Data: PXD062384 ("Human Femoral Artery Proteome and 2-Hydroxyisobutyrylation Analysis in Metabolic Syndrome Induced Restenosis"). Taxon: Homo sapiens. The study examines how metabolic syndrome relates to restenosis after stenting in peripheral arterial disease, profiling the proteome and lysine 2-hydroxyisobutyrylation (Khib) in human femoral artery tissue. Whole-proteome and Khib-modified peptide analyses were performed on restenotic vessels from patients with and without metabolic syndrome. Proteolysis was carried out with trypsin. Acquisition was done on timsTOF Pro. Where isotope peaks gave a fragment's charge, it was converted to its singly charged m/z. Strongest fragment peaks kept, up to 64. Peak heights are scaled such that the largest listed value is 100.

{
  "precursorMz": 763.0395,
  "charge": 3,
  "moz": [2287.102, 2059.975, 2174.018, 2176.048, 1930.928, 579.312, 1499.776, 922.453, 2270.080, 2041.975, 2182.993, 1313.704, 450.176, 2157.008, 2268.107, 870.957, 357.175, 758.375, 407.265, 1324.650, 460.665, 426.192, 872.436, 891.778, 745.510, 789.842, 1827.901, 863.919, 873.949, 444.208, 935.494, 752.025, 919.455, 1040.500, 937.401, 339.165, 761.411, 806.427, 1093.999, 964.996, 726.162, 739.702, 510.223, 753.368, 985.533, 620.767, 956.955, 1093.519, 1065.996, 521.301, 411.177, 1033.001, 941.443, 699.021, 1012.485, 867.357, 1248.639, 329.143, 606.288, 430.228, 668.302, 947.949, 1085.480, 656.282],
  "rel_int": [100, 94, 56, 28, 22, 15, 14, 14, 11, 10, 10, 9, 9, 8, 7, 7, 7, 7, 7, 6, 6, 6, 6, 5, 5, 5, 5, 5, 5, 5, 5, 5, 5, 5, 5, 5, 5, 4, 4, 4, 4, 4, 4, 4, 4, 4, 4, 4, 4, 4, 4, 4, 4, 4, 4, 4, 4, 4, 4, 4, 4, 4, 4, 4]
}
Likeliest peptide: INESTQN[Deamidated]WHQLENIGN[Deamidated]FIK
Conf.: 0.55
Not ruled out: INESTQ[Deamidated]NWHQLENIGN[Deamidated]FIK [0.40]
The site of the modification is ambiguous.
Organism: Homo sapiens
Measured neutral mass: 2286.097 Da
Peak identities for the leading candidate:
precursor: 2287.102
y17: 2059.975
y18: 2174.018
y16: 1930.928
y5: 579.312
y12: 1499.776
y15++: 922.453
y17-H2O: 2041.975
y18-NH3: 2157.008
b3: 357.175
y3: 407.265
b4-H2O: 426.192
b13-NH3++: 789.842
b4: 444.208
y8: 935.494
b3-H2O: 339.165
y16-H2O++: 956.955
b11-NH3++: 668.302
b6-NH3: 656.282